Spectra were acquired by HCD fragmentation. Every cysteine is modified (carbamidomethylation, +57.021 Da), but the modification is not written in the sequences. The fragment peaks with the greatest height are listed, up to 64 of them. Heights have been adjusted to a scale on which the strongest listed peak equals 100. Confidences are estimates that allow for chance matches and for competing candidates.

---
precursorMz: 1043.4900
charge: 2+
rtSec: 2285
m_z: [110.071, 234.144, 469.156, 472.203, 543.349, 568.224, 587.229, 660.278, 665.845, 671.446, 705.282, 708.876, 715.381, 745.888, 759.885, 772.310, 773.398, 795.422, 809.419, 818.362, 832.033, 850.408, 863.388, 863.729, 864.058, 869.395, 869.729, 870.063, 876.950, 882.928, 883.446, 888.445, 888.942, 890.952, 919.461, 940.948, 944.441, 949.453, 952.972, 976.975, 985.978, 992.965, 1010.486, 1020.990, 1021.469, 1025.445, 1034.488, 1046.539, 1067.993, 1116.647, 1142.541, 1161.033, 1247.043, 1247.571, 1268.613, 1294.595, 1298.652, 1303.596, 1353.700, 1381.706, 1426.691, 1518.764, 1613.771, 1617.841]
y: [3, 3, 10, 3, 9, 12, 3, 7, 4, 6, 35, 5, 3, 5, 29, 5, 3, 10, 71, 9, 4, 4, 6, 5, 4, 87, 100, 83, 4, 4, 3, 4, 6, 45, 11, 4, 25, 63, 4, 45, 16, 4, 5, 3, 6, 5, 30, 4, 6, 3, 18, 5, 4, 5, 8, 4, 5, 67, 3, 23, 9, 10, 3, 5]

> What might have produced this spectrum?
TSPTSGEGARPGGIIHVYGDD (almost certain, 99%)

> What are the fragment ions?
469.156 is y4, 568.224 is y5, 705.282 is y6, 818.362 is y7, 1142.541 is y11, 1298.652 is y12, 850.408 is y17 2+, 949.453 is y19 2+, 992.965 is y20 2+, 660.278 is b7, 944.441 is b10, 1268.613 is b14, 1381.706 is b15, 1518.764 is b16, 759.885 is b16 2+, 1617.841 is b17, 809.419 is b17 2+, 890.952 is b18 2+, 919.461 is b19 2+, 976.975 is b20 2+, 940.948 is y19-NH3 2+, 1034.488 is p-H2O 2+, 472.203 is PTSGE internal, 110.071 is H immonium